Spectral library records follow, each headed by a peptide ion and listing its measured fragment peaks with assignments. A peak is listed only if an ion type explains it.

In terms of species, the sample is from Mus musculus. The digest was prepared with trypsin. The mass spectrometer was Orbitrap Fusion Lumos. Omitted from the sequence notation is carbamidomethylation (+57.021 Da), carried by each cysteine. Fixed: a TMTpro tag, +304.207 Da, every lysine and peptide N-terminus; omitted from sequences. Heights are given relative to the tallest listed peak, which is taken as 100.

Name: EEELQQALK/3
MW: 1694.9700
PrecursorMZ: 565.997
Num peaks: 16
242.150 5 int. LQ
257.124 4 int. QQ
305.214 16 cleaved tag
434.257 14 b(1)
451.320 78 y(1)
563.300 21 b(2)
635.441 20 y(3)
664.347 12 a(3)
692.342 100 b(3)
745.489 6 y(4)-H2O
746.474 4 y(4)-NH3
763.499 6 y(4)
777.431 4 a(4)
805.426 36 b(4)
933.484 15 b(5)
1061.542 3 b(6)
Confidence: 0.99

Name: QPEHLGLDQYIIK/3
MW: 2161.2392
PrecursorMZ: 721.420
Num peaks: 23
110.071 48 imm H
136.075 9 imm Y
244.092 6 int. DQ
305.214 23 cleaved tag
364.161 7 int. PEH
405.278 8 a(1)
433.272 63 b(1)
451.319 50 y(1)
564.404 39 y(2)
631.372 7 a(3)
659.368 74 b(3)
677.487 19 y(3)
768.431 7 a(4)
796.426 100 b(4)
840.550 10 y(4)
909.511 14 b(5)
966.531 38 b(6)
1051.621 6 a(7)
1079.616 8 b(7)
1194.642 32 b(8)
1294.707 9 a(9)
1322.701 22 b(9)
1485.762 6 b(10)
Confidence: 0.99

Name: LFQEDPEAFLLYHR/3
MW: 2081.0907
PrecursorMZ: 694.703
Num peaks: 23
110.071 11 imm H
120.081 40 imm F
175.119 33 y(1)
199.108 16 int. PE-CO
227.102 33 int. PE
295.151 9 y(2)-NH3
298.140 16 int. PEA
301.129 9 int. YH
305.214 21 cleaved tag
312.178 12 y(2)
390.304 17 a(1)
418.298 100 b(1)
475.241 23 y(3)
565.367 57 b(2)
588.325 33 y(4)
665.429 9 a(3)
701.409 35 y(5)
822.467 17 b(4)
919.514 49 y(7)
937.494 74 b(5)
1030.545 10 y(8)-H2O
1048.556 27 y(8)
1145.609 62 y(9)
Confidence: 0.99

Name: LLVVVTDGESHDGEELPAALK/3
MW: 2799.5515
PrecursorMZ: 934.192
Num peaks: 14
110.071 83 imm H
305.214 66 cleaved tag
390.303 23 a(1)
418.298 70 b(1)
451.319 100 y(1)
531.382 75 b(2)
564.404 30 y(2)
630.450 85 b(3)
635.441 33 y(3)
729.519 71 b(4)
803.530 93 y(5)
828.587 32 b(5)
1230.720 23 b(9)
1755.908 29 b(14)
Confidence: 0.99